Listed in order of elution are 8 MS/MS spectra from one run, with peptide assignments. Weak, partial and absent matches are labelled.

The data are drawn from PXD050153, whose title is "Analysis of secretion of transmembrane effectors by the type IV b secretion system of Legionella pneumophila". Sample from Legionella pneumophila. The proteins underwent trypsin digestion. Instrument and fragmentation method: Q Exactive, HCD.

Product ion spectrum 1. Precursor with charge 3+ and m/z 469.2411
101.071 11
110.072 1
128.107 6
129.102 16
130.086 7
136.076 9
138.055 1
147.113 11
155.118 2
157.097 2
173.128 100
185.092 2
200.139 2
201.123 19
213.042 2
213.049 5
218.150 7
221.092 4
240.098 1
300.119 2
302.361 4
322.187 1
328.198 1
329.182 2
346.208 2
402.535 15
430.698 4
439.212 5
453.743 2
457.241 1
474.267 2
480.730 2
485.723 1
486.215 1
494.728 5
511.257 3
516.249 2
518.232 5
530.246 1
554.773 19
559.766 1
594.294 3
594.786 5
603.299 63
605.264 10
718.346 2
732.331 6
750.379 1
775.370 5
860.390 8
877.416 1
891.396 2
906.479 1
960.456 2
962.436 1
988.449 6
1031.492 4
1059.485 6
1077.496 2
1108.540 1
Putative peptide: no peptide assigned

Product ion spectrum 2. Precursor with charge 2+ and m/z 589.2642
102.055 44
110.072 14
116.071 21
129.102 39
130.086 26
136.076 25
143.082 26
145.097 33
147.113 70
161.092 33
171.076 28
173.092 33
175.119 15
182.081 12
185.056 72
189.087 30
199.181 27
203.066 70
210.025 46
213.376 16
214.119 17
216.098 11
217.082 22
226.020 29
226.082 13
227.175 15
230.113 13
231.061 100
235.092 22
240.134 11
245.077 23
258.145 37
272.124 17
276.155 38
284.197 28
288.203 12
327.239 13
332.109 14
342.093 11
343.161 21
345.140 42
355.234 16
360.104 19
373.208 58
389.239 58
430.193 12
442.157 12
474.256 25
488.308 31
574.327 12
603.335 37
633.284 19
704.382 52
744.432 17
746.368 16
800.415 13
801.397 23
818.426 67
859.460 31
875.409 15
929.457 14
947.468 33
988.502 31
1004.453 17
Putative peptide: DDENTDVLEK, confident, 99%
Monoisotopic mass: 1176.5146 Da
Share of listed intensity explained: 47%
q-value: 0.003
Identified fragments:
147.113  y1
276.155  y2
389.239  y3
488.308  y4
603.335  y5
704.382  y6
818.426  y7
947.468  y8
231.061  b2
360.104  b3
129.102  y1-H2O
130.086  y1-NH3
258.145  y2-H2O
800.415  y7-H2O
801.397  y7-NH3
929.457  y8-H2O
342.093  b3-H2O
203.066  a2
332.109  a3
345.140  internal-ENT
430.193  internal-NTDV
102.055  imm(E)

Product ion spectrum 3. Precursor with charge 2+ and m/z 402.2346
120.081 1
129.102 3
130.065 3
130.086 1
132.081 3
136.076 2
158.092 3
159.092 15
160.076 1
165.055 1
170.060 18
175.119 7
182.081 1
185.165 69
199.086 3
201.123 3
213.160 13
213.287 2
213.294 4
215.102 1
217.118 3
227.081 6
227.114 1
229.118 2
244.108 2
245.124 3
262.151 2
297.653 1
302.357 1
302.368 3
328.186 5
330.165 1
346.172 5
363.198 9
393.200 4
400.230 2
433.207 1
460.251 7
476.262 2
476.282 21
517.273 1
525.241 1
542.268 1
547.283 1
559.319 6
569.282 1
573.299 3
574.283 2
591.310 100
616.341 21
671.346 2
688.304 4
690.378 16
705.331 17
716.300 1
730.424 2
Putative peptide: LVDITSR, confident, 98%
Monoisotopic mass: 802.4549 Da
Share of listed intensity explained: 64%
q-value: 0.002
Identified fragments:
175.119  y1
262.151  y2
363.198  y3
476.282  y4
591.310  y5
690.378  y6
213.160  b2
328.186  b3
158.092  y1-NH3
245.124  y2-NH3
346.172  y3-NH3
573.299  y5-H2O
574.283  y5-NH3
185.165  a2
201.123  internal-DI-CO
215.102  internal-VD
229.118  internal-DI
330.165  internal-DIT

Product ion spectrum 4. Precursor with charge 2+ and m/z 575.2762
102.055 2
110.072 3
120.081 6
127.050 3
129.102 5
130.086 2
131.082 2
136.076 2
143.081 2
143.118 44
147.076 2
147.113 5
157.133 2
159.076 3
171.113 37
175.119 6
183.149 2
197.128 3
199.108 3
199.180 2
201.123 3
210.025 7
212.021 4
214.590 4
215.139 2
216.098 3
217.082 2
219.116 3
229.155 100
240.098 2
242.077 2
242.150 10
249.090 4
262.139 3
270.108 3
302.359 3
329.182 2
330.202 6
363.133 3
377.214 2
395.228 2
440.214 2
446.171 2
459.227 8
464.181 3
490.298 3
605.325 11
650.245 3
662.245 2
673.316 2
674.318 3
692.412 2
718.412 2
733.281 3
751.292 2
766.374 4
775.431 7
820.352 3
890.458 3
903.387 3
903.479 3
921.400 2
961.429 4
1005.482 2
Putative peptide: GSDDGIDLTTR, probable, 90%
Monoisotopic mass: 1148.5309 Da
Share of listed intensity explained: 11%
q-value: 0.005
Identified fragments:
175.119  y1
377.214  y3
490.298  y4
605.325  y5
718.412  y6
775.431  y7
890.458  y8
1005.482  y9
127.050  b2-H2O
242.077  b3-H2O

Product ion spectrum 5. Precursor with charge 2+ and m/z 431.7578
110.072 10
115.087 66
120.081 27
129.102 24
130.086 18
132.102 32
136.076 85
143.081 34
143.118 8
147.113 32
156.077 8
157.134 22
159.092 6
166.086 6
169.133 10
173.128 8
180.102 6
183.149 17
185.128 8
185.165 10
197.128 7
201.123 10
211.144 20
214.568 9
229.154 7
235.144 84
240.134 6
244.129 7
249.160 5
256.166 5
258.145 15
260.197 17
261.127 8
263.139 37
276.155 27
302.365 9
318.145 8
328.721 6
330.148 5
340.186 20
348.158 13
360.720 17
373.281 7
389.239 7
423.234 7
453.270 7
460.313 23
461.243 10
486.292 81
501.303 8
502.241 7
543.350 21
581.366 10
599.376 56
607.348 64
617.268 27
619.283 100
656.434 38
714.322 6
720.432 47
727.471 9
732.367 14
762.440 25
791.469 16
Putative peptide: AAIM(ox)SLLK, confident, 99%
Monoisotopic mass: 861.4994 Da
Share of listed intensity explained: 34%
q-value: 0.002
Identified fragments:
147.113  y1
260.197  y2
373.281  y3
460.313  y4
607.348  y5
720.432  y6
360.720  y6++
791.469  y7
143.081  b2
256.166  b3
129.102  y1-H2O
130.086  y1-NH3
543.350  y5-CH4SO
656.434  y6-CH4SO
328.721  y6-CH4SO++
727.471  y7-CH4SO
115.087  a2
330.148  internal-IM(ox)S-H2O
348.158  internal-IM(ox)S
461.243  internal-IM(ox)SL

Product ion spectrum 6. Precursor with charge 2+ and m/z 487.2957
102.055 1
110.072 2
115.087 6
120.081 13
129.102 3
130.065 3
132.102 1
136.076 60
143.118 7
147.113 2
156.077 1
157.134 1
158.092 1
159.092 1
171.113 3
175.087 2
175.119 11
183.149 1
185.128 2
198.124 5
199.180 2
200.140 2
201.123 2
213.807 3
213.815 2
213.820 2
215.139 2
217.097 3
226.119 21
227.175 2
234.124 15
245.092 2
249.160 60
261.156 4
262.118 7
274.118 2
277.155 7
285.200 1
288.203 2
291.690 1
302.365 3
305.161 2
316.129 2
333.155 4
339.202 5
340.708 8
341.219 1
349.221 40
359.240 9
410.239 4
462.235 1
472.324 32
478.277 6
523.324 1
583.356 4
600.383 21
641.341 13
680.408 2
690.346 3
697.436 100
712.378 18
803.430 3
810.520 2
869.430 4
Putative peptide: YLPQLAIR, confident, 99%
Monoisotopic mass: 972.5757 Da
Share of listed intensity explained: 71%
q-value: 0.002
Identified fragments:
175.119  y1
288.203  y2
359.240  y3
472.324  y4
600.383  y5
697.436  y6
349.221  y6++
810.520  y7
277.155  b2
158.092  y1-NH3
583.356  y5-NH3
680.408  y6-NH3
340.708  y6-NH3++
249.160  a2
157.134  internal-LA-CO
185.128  internal-LA
198.124  internal-PQ-CO
226.119  internal-PQ
339.202  internal-LPQ
410.239  internal-PQLA
523.324  internal-PQLAI
136.076  imm(Y)

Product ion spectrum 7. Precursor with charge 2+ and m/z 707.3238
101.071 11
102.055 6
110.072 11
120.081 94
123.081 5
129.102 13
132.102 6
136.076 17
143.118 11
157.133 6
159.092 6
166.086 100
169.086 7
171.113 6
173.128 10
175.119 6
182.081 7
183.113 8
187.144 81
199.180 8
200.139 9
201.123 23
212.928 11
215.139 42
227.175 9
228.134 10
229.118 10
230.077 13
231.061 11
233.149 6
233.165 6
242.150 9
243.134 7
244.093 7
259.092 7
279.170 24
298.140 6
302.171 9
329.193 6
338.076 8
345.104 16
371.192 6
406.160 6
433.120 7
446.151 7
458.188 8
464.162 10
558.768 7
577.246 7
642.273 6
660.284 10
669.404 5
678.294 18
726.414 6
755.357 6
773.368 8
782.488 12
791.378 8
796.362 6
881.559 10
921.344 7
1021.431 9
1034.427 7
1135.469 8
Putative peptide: none found

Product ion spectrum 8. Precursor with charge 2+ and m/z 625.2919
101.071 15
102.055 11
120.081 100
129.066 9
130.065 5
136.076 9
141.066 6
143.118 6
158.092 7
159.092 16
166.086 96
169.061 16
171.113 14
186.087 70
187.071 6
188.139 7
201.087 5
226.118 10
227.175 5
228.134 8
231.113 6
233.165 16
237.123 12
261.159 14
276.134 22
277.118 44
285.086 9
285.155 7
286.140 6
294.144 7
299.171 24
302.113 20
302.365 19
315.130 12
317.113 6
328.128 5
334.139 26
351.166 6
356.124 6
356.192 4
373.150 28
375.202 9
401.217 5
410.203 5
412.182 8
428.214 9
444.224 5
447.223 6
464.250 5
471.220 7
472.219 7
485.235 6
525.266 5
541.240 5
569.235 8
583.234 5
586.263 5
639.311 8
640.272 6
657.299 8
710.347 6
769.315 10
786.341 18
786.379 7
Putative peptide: no reliable match